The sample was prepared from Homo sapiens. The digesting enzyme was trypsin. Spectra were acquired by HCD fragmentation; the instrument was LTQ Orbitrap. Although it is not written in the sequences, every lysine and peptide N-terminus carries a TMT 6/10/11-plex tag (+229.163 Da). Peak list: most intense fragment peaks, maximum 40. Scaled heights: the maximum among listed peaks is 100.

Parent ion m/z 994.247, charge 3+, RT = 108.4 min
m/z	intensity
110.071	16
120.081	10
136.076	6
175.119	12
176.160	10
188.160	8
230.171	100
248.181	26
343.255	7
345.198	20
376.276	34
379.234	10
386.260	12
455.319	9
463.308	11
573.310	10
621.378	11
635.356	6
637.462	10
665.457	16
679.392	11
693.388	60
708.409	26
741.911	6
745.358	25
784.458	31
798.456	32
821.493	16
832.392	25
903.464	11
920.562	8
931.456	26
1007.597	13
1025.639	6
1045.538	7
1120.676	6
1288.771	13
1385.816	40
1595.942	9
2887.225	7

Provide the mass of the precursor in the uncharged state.
2979.719 Da, obtained as 3 × (m/z − 1.00728).

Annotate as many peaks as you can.
230.171 whole tag | 345.198 b1 | 376.276 y1 | 379.234 int(LPPA) | 455.319 int(PK) | 463.308 y2 | 573.310 b3 | 621.378 y4 | 665.457 int(PKPL) | 693.388 b9^2 | 708.409 y5 | 741.911 b10^2 | 745.358 b5 | 798.456 b11^2 | 821.493 y6 | 832.392 b6 | 903.464 a7 | 920.562 y7 | 931.456 b7 | 1007.597 y8 | 1025.639 y16^2 | 1120.676 y9 | 1288.771 y11 | 1385.816 y12

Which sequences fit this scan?
DVEGDSVPKPLPPALSVISSASK
Chance of being right: 0.99

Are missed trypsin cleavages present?
No.

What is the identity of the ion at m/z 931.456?
The signal at m/z 931.456 is annotated b7: the first 7 residues (DVEGDSV), charge 1+.

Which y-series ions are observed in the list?
y1, y2, y4, y5, y6, y7, y8, y9, y11, y12 and y16.